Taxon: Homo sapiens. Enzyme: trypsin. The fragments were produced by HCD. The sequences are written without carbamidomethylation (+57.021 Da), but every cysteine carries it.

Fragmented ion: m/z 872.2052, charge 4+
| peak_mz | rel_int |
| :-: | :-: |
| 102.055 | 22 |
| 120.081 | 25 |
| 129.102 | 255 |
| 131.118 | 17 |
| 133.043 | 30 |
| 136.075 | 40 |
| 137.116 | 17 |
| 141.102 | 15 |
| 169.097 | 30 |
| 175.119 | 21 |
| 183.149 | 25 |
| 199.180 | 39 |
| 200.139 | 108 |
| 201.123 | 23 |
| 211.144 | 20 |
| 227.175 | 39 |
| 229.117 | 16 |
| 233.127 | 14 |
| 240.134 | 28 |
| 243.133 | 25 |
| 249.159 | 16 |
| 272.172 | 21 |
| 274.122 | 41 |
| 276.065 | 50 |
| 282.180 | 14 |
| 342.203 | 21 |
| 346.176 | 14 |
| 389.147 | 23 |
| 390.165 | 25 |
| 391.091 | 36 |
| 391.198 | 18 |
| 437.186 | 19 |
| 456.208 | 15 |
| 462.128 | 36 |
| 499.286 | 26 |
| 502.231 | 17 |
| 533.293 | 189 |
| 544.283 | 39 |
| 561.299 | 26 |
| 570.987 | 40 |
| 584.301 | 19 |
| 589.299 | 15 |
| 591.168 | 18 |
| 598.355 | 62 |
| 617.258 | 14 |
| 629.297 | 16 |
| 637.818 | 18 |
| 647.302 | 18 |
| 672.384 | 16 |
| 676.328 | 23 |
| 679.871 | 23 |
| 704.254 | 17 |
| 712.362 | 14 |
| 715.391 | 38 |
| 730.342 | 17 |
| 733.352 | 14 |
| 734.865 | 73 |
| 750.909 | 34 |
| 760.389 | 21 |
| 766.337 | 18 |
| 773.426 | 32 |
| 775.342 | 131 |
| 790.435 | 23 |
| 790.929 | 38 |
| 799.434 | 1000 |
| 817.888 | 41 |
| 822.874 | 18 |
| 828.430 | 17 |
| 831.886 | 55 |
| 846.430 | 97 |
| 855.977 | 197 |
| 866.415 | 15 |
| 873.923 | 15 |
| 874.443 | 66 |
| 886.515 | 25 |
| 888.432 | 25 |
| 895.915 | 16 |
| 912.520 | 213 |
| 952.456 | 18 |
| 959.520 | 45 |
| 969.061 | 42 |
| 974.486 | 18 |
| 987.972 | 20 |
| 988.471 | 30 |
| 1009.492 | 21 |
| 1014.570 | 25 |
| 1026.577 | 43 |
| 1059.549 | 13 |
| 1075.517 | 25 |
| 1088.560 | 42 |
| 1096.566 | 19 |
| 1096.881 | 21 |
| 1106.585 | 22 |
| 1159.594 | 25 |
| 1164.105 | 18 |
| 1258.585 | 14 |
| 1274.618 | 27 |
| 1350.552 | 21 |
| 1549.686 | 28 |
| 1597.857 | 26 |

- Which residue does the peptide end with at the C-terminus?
  R, that is, arginine.

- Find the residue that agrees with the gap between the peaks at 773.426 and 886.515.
  Here the gap is 113.089, a match for leucine or isoleucine (L/I) with its residue mass of 113.084.

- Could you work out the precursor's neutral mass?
  First m/z − 1.00728, then × 4: 3484.792 Da.

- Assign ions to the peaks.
  y1 (175.119), y2 (272.172), y5 (544.283), y6 (672.384), y7 (773.426), y8 (886.515), y9 (1014.570), y12++ (679.871), y13++ (715.391), y14++ (750.909), y15 (1597.857), y15++ (799.434), y15+++ (533.293), y16++ (855.977), y16+++ (570.987), y17++ (912.520), y18++ (969.061), y19++ (1026.577), y20++ (1106.585), y21++ (1164.105), b2 (200.139), b5 (589.299), b7 (733.352), b8 (846.430), b9 (959.520), b10 (1088.560), b11 (1159.594), b12 (1274.618), b12++ (637.818), b14 (1549.686), b14++ (775.342), b15++ (831.886), b16++ (888.432), y15-H2O++ (790.435), y15-NH3++ (790.929), b6-NH3 (629.297), b8-H2O (828.430), b14-H2O++ (766.337), b15-H2O++ (822.874), a5 (561.299), int. PA-CO (141.102), int. PA (169.097), int. IP-CO (183.149), int. IL-CO (199.180), int. SI (201.123), int. IP (211.144), int. IL (227.175), int. DI (229.117), int. PAA (240.134), int. LE (243.133), int. DC (276.065), int. IPA (282.180), int. DIL (342.203), int. CDI (389.147), int. PYE (390.165), int. DCD (391.091), int. PAASE (456.208), int. ADCD (462.128), int. EKQL (499.286), int. CDIL (502.231), int. PAASEK (584.301), int. PYEGSI (647.302), imm. E (102.055), imm. C(cam) (133.043), imm. Y (136.075)

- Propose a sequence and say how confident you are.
  AKPYEGSILEADCDILIPAASEKQLTKSNAPR
Reliability: 99%
Close rivals: none

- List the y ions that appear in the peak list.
  y1, y2, y5, y6, y7, y8, y9, y12, y13, y14, y15, y16, y17, y18, y19, y20 and y21.

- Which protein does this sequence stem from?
  Glutamate dehydrogenase 1, mitochondrial (GLUD1, P00367), residues 364 to 395.